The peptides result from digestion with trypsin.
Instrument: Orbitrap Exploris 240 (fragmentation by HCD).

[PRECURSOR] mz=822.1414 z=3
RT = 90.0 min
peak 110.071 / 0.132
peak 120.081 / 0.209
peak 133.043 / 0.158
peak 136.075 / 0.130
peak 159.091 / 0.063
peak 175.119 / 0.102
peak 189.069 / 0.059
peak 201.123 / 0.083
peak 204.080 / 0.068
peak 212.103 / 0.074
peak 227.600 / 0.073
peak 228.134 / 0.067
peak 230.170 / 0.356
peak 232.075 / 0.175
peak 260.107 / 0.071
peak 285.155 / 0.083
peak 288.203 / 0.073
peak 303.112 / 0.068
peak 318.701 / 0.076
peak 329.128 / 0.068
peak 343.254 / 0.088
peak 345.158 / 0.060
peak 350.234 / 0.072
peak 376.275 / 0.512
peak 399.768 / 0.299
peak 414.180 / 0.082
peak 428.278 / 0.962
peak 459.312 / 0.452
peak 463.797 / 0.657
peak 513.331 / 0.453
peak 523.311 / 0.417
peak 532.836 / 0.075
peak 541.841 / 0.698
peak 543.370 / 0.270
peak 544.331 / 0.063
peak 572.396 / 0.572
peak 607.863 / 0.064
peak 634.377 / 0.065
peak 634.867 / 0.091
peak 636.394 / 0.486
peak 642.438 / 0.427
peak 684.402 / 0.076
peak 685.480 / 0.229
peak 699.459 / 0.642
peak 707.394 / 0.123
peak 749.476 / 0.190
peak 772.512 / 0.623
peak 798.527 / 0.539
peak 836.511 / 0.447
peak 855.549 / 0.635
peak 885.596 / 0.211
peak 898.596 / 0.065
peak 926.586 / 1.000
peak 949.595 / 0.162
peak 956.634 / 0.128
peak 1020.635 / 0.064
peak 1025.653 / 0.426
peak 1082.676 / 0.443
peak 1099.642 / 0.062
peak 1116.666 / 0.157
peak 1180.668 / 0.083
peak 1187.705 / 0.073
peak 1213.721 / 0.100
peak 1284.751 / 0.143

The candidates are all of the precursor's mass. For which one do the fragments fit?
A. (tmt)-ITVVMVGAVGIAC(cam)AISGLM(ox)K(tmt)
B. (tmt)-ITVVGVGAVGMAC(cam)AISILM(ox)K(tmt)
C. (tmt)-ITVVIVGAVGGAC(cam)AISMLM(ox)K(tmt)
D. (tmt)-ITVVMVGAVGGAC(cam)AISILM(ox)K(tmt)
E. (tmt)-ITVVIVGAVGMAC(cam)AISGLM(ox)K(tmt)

The peptide is (tmt)-ITVVGVGAVGMAC(cam)AISILM(ox)K(tmt) (B). Matching the b and y ions to the spectrum gives 7 for A, 20 for B, 7 for C, 14 for D and 7 for E.

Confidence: high
Fragment assignments: imm(C(cam)) at 133.04, int(GM) at 189.07, int(TV) at 201.12, int(AC(cam)-28) at 204.08, int(VGA) at 228.13, whole tag at 230.17, int(AC(cam)) at 232.08, int(GMA) at 260.11, int(GVGA) at 285.16, int(AC(cam)A) at 303.11, y3^2 at 318.70, b1 at 343.25, int(C(cam)AI) at 345.16, y1 at 376.28, y2-64 at 459.31, y2 at 523.31, b3 at 543.37, y3-64 at 572.40, y3 at 636.39, b4 at 642.44, y4-64 at 685.48, b5 at 699.46, y4 at 749.48, y5-64 at 772.51, b6 at 798.53, y5 at 836.51, b7 at 855.55, y6-64 at 885.60, a8 at 898.60, b8 at 926.59, y6 at 949.60, y7-64 at 956.63, y7 at 1020.64, b9 at 1025.65, b10 at 1082.68, y8-64 at 1116.67, y8 at 1180.67, y9-64 at 1187.71, b11 at 1213.72, b12 at 1284.75